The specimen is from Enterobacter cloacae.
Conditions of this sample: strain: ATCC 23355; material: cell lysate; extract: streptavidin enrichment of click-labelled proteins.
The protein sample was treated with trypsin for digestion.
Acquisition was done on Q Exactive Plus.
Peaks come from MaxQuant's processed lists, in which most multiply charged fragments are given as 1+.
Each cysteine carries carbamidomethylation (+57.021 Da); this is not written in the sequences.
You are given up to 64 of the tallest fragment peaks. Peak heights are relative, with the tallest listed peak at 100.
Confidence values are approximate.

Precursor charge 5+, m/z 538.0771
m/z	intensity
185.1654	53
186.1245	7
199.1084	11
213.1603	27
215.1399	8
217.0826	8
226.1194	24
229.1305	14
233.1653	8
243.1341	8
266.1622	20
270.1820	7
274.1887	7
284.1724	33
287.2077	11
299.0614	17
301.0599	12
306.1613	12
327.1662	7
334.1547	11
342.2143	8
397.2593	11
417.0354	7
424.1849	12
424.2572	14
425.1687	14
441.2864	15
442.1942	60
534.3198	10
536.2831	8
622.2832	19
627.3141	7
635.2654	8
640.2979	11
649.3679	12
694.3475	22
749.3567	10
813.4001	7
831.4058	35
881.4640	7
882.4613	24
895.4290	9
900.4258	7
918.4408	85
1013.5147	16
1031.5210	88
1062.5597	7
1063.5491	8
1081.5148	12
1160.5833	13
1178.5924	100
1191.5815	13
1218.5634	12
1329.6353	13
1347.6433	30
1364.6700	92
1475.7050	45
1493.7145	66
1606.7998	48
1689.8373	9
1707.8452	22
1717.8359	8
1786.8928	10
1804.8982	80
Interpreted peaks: 284.1724 = y2 +HK, 397.2593 = y3 +I, 534.3198 = y4 +H, 694.3475 = y5 +C, 831.4058 = y6 +H, 918.4408 = y7 +S, 1031.5210 = y8 +L, 1178.5924 = y9 +F, 1364.6700 = y10 +W, 1493.7145 = y11 +E, 1606.7998 = y12 +L, 1707.8452 = y13 +T, 1804.8982 = y14 +P, 213.1603 = b2 +VL, 270.1820 = b3 +G, 441.2864 = b4 +K[+43.0058], 266.1622 = y2-18, 900.4258 = y7-18, 1013.5147 = y8-18, 1160.5833 = y9-18, 1347.6433 = y10-17, 1475.7050 = y11-18, 1689.8373 = y13-18, 1786.8928 = y14-18, 424.2572 = b4-17, 649.3679 = b6-17, 1062.5597 = b10-18, 1063.5491 = b10-17, 185.1654 = a2, 199.1084 = internal PT, 215.1399 = internal TL, 217.0826 = internal TD, 226.1194 = internal PQ, 229.1305 = internal GK[+43.0058], 243.1341 = internal LE, 306.1613 = internal WF-28, 327.1662 = internal PQT, 334.1547 = internal WF, 342.2143 = internal LGK[+43.0058], 442.1942 = internal PQTD, 627.3141 = internal PTLEW, 640.2979 = internal PQTDPT
Proposed sequence: VLGK[+43.0058]PQTDPTLEWFLSHCHIHK
Estimated probability: 85%
Lower-ranked matches: -
Error: +0.2 ppm | Share of listed intensity explained: 83% | Protein: Catabolite activator protein (crp, A0A094XFJ0) | Protein positions: 2-23 | Protein's organism: Enterobacter cloacae | Precursor neutral mass: 2685.349 Da | Stretches of unproven order: V1-L2, P5-D8, H21-K22